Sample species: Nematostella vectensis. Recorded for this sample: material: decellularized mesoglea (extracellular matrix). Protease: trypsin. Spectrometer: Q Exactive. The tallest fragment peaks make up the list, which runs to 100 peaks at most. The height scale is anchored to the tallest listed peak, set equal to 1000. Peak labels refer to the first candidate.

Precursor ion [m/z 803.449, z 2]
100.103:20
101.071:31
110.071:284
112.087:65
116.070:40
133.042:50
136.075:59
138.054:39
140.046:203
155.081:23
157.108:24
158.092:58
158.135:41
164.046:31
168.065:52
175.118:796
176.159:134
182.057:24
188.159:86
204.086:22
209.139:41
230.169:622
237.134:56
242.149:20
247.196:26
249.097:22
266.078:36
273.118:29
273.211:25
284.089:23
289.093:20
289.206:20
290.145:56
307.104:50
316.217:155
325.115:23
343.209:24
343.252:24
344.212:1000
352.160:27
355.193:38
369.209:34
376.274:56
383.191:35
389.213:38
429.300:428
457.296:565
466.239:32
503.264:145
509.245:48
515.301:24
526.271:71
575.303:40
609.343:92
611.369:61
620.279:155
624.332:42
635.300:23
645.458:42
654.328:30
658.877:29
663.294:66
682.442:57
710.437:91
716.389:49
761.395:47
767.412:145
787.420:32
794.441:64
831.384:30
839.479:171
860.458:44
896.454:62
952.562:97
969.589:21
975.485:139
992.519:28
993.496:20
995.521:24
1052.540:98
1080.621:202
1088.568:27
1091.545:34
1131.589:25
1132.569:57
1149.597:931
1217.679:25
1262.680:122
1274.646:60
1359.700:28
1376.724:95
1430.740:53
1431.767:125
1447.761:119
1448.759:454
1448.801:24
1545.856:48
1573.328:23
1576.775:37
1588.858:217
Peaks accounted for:
101.071 → imm. Q
110.071 → imm. H
112.087 → imm. R-NH3
155.081 → int. PG
157.108 → y1-H2O
158.092 → y1-NH3
175.118 → y1
209.139 → int. HV-CO
230.169 → tag ion
237.134 → int. HV
242.149 → int. LQ
273.118 → y2-NH3
290.145 → y2
316.217 → a1
344.212 → b1
352.160 → int. HVD
383.191 → int. PGVE
389.213 → y3
429.300 → a2
457.296 → b2
509.245 → y4-NH3
526.271 → y4
575.303 → y10 2+
609.343 → b9 2+
611.369 → b4
624.332 → int. PGVELQ
654.328 → y5
658.877 → b10 2+
682.442 → a5
710.437 → b5
716.389 → b11 2+
767.412 → y6
794.441 → precursor-H2O 2+
839.479 → b6
896.454 → y7
952.562 → b7
995.521 → y8
1052.540 → y9
1080.621 → b8
1131.589 → y10-H2O
1132.569 → y10-NH3
1149.597 → y10
1217.679 → b9
1262.680 → y11
1431.767 → b11
Interpretation: [TMT6plex]-NLPGVELQHVDR
Match confidence: confident
Elemental formula: C67[13C]4H117N20[15N]O21
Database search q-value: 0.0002
Protein: Large ribosomal subunit protein uL4 C-terminal domain-containing protein (NEMVEDRAFT_v1g237610, A7SZ61)
Location: 221-232